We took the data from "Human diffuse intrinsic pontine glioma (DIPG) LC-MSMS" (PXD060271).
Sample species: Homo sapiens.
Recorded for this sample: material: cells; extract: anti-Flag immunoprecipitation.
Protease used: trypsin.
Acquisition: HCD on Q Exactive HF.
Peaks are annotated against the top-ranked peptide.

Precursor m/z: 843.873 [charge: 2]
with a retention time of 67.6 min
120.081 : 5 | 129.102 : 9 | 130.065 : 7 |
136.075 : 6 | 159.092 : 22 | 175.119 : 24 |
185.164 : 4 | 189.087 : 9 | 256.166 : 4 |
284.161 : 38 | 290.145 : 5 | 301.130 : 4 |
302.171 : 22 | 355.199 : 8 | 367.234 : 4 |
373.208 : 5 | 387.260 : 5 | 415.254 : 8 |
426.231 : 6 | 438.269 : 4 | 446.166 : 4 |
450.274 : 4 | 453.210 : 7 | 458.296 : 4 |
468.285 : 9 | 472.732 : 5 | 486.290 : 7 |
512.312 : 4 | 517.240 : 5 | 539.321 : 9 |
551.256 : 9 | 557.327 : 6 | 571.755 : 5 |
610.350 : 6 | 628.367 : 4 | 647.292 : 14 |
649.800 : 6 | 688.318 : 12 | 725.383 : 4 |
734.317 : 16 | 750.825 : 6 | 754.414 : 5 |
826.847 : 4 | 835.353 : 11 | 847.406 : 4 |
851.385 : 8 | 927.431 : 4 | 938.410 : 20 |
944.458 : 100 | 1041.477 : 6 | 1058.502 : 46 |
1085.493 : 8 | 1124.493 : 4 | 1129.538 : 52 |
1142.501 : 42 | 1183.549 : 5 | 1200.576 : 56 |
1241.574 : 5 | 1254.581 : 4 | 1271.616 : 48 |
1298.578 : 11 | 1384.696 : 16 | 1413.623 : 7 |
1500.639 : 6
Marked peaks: y9 1142.501; y1 175.119; W immonium 159.092; y7 938.410; y5 688.318; y11 1298.578; precursor-NH3++ 835.353; y4 551.256; y6 851.385; y8 1085.493; y12 1413.623; Y immonium 136.075; y11++ 649.800; y13 1500.639; y13++ 750.825; y10 1241.574; y9++ 571.755; F immonium 120.081; y2 290.145; b4 446.166; y9-H2O 1124.493
Best candidate: WSDGVGFSYHNFDR
How sure: very high, 99%
Modified residues: none
Calculated mass: 1685.7223 Da
Intensity explained: 28%
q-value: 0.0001
Protein: C-type mannose receptor 2 (MRC2, Q9UBG0)
Precursor neutral mass: 1685.731 Da